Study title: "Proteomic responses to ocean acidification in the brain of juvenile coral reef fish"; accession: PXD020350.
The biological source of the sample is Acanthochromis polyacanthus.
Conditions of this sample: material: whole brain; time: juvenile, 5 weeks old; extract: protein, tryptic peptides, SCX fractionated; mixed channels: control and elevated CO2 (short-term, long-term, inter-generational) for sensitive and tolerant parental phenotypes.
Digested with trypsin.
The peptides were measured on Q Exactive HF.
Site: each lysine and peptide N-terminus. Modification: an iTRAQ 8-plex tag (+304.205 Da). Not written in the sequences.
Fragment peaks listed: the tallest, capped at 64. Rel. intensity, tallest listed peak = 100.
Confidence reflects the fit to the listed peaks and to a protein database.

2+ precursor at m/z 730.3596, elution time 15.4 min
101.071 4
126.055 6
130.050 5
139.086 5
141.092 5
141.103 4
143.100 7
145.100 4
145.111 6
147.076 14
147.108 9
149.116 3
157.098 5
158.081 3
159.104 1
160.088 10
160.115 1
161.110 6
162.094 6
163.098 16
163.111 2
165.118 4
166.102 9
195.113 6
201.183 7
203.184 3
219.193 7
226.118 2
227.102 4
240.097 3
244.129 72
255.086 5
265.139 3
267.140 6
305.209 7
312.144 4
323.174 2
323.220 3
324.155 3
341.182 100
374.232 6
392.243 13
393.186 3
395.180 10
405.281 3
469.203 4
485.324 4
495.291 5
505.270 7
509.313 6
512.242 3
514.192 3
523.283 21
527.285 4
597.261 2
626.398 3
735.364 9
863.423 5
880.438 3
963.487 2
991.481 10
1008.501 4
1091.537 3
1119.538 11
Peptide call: SMPDQQQPPQ
How sure: 99%
Molecular formula: C54[13C]7H98N17[15N]O21S; Organism: Acanthochromis polyacanthus; Observed mass: 1458.705 Da; Stretches of unproven order: P3-D4
Fragment assignments:
101.071 imm(Q)
130.050 y1-NH3
147.076 y1
195.113 internal-PP
226.118 y2-H2O
227.102 y2-NH3
244.129 y2
323.174 y3-H2O
324.155 y3-NH3
341.182 y3
392.243 b1
469.203 internal-PDQQ
495.291 a2
505.270 b2-H2O
523.283 b2
597.261 internal-PDQQQ
735.364 b4
863.423 b5
963.487 a6
991.481 b6
1119.538 b7